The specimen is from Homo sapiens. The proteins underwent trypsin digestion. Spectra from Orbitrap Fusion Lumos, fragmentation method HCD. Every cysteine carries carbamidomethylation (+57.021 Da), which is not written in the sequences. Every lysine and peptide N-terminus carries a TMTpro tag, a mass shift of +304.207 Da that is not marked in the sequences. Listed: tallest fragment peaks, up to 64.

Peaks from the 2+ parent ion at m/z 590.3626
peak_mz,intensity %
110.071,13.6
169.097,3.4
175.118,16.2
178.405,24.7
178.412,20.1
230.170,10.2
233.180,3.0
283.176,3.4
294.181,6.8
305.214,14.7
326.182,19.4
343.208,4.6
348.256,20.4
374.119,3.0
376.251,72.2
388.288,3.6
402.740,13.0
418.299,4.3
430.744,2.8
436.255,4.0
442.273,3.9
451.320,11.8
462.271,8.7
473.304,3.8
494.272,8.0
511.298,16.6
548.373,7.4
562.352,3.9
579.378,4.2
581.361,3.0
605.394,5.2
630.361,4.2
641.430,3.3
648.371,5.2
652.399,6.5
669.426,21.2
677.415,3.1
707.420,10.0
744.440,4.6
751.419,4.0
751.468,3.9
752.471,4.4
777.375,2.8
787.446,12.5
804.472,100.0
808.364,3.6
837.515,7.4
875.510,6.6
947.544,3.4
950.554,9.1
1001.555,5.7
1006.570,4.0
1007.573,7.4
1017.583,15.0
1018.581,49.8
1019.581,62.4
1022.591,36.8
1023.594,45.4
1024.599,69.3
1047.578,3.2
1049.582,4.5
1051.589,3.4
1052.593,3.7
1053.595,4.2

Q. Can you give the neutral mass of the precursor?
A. 1178.711 Da, i.e. (m/z − 1.00728) × 2.

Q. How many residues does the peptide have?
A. The peptide is 9 residues long.

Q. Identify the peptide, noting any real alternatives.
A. APPVPAPAR [95%]

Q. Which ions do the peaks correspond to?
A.
175.118 → y1
294.181 → PPV internal
305.214 → intact tag
326.182 → y3-NH3
343.208 → y3
348.256 → a1
376.251 → b1
402.740 → y8 2+
462.271 → PPVPA internal
473.304 → b2
494.272 → y5-NH3
511.298 → y5
581.361 → precursor-H2O 2+
641.430 → a4
669.426 → b4
707.420 → y7
787.446 → y8-NH3
804.472 → y8
837.515 → b6